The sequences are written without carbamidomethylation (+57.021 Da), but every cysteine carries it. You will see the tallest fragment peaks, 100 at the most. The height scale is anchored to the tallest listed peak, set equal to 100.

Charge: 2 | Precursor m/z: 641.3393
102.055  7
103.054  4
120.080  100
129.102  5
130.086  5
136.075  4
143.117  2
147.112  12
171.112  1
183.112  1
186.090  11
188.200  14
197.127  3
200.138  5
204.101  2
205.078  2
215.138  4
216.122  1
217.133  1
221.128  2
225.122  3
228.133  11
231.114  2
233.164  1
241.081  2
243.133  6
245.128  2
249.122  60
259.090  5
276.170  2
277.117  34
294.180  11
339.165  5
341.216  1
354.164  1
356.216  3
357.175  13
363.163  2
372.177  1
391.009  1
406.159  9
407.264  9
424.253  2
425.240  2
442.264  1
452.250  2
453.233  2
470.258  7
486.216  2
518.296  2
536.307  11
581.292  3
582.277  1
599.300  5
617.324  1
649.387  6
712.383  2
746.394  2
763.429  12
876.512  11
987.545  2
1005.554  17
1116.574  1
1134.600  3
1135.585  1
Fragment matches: 102.055 [imm E], 120.080 [imm F], 129.102 [y1-H2O+], 130.086 [y1-NH3+], 147.112 [y1+], 200.138 [LN-CO internal], 215.138 [EL-CO internal], 225.122 [EL-H2O internal], 228.133 [LN internal], 241.081 [EE-H2O internal], 243.133 [EL internal], 249.122 [a2+], 259.090 [EE internal], 276.170 [y2-H2O+], 277.117 [b2+], 294.180 [y2+], 339.165 [ELN-H2O internal], 341.216 [LNI internal], 354.164 [EEL-H2O internal], 356.216 [IEL internal], 357.175 [ELN internal], 372.177 [EEL internal], 406.159 [b3+], 407.264 [y3+], 470.258 [ELNI internal], 486.216 [EELN internal], 518.296 [y4-H2O+], 536.307 [y4+], 649.387 [y5+], 746.394 [y6-NH3+], 763.429 [y6+], 876.512 [y7+], 987.545 [y8-H2O+], 1005.554 [y8+], 1116.574 [y9-H2O+], 1134.600 [y9+]
Leading candidate: FEELNIELFK
Reliability: 0.99
Modifications: none; Molecular formula: C61H92N12O18; Matched intensity: 83%; Neutral mass: 1280.664 Da; Order not shown by the fragments: none

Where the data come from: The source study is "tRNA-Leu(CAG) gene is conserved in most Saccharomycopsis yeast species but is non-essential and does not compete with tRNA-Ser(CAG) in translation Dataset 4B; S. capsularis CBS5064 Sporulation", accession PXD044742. The origin of the sample is Saccharomycopsis capsularis. Cleavage enzyme: trypsin. Data were collected on Q Exactive. The software merged each recognised isotope cluster into one peak at charge 1.